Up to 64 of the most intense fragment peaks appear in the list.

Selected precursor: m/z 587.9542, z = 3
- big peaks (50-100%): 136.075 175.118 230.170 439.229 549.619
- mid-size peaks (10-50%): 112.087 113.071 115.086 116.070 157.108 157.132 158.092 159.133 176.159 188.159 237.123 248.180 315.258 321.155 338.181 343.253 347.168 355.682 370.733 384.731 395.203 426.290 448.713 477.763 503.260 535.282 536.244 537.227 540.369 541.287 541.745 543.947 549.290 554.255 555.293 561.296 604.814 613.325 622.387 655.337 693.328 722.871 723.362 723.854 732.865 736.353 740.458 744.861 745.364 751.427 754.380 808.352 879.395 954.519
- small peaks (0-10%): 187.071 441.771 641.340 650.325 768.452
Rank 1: [+229.1629]-LT[+79.9663]RGEADRDTYR [99%]
PTMs: a TMT 6/10/11-plex tag on the N-terminus and phosphorylation on T2
Formula: C67[13C]4H118N22[15N]O27P
Calculated monoisotopic mass: 1760.8410 Da
Backbone bonds with an ion: 8 of 11
Species: Homo sapiens
Order not fixed by the main ion series: T2-R3, G4-E5, A6-D7
Interpreted peaks: y1 (175.118), y3 (439.229), intact tag (230.170), immonium Y (136.075), y4 (554.255), y5^2 (355.682), precursor-H3PO4^3 (555.293), immonium R-NH3 (112.087), b7-H3PO4^2 (477.763), y1-NH3 (158.092), b2-H3PO4 (426.290), b1 (343.253), y5-NH3 (693.328), y7^2 (448.713), a1 (315.258), y2 (338.181), b7-H3PO4 (954.519), y1-H2O (157.108), y2-NH3 (321.155), y6-NH3 (808.352), y7-NH3 (879.395), y4-NH3 (537.227), y9^2 (541.745), b5-H3PO4^2 (384.731), y4-H2O (536.244), y5-NH3^2 (347.168), b9-H3PO4^2 (613.325), b5-H3PO4 (768.452), internal GE (187.071)

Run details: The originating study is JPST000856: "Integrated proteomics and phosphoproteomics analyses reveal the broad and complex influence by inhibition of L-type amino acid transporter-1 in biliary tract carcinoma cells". Sample from Homo sapiens. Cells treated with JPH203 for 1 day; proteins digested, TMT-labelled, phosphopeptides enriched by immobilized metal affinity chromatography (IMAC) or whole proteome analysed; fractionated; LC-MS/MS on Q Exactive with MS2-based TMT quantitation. Recorded for this sample: strain: KKU-213; material: biliary tract cancer cells; extract: IMAC phosphopeptide enrichment. The sample was digested using trypsin. Spectra were acquired on Q Exactive.